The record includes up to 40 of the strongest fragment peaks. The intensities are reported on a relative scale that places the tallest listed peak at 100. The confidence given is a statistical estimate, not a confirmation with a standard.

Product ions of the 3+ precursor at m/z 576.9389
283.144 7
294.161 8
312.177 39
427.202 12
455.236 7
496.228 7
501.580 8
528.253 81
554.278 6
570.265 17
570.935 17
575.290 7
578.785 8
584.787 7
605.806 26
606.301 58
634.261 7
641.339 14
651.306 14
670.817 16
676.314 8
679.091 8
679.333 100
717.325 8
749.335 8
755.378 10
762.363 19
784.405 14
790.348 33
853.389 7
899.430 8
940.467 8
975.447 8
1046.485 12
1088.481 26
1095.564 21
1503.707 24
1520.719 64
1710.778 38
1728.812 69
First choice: [-18.0106]-EPYFDRPSNITDHR
Match probability: 0.70
Not ruled out: something else, 0.30
Peak assignments:
  312.177 y2
  427.202 y3
  455.236 RPSN internal
  528.253 y4
  570.935 p-H2O 3+
  605.806 y10 2+
  634.261 b5
  641.339 y5
  670.817 y11-NH3 2+
  679.333 y11 2+
  755.378 y6
  790.348 b6
  1088.481 b9
  1095.564 y9
  1503.707 y12-NH3
  1520.719 y12
  1728.812 p

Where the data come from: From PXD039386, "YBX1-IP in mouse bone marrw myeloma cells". The sample was obtained from Mus musculus. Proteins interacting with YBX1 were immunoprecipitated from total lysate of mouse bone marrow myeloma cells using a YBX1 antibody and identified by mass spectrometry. Recorded for this sample: material: bone marrow myeloma cells; treatment: immunoprecipitation with anti-YBX1 antibody; extract: YBX1 immunoprecipitate, in-gel trypsin digest. Proteins were proteolysed with trypsin. Mass spectrometer: Q Exactive HF. Fragmentation method: CID.